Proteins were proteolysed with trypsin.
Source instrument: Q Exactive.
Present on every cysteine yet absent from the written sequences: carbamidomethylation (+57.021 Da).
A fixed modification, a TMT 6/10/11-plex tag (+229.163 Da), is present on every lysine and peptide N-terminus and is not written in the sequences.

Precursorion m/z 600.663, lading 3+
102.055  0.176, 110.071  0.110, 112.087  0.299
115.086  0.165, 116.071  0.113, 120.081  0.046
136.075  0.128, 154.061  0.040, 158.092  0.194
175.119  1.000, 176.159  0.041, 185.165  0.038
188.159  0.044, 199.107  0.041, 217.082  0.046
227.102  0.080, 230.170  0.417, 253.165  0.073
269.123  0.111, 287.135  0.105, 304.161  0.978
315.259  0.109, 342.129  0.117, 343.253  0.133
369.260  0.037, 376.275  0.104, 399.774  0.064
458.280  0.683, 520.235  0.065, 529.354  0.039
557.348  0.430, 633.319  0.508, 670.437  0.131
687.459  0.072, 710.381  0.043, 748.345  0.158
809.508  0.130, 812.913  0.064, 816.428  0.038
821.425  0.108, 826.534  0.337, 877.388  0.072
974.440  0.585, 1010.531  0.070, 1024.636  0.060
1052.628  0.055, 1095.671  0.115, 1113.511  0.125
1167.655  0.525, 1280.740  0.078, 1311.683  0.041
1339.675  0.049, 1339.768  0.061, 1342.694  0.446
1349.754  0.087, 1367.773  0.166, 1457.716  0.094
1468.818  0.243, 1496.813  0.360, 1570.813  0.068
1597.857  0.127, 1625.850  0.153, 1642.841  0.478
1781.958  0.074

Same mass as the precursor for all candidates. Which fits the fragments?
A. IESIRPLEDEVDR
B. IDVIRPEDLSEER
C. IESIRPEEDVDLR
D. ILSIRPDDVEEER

Candidate B. Matched b and y ion counts: 4 for A, 20 for B, 4 for C and 8 for D.

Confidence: 0.99
What each peak is: 175.119 is y1, 304.161 is y2, 520.235 is y4, 633.319 is y5, 748.345 is y6, 877.388 is y7, 974.440 is y8, 1342.694 is y11, 1457.716 is y12, 343.253 is b1, 458.280 is b2, 557.348 is b3, 670.437 is b4, 826.534 is b5, 1052.628 is b7, 1167.655 is b8, 1280.740 is b9, 1367.773 is b10, 1496.813 is b11, 1625.850 is b12, 158.092 is y1-NH3, 287.135 is y2-NH3, 1113.511 is y9-NH3, 809.508 is b5-NH3, 1349.754 is b10-H2O, 315.259 is a1, 529.354 is a3, 1024.636 is a7, 1339.768 is a10, 1468.818 is a11, 1597.857 is a12, 199.107 is internal PE-CO, 217.082 is internal SE, 227.102 is internal PE, 342.129 is internal PED, 369.260 is internal VIR, 102.055 is immonium E, 112.087 is immonium R-NH3, 230.170 is whole tag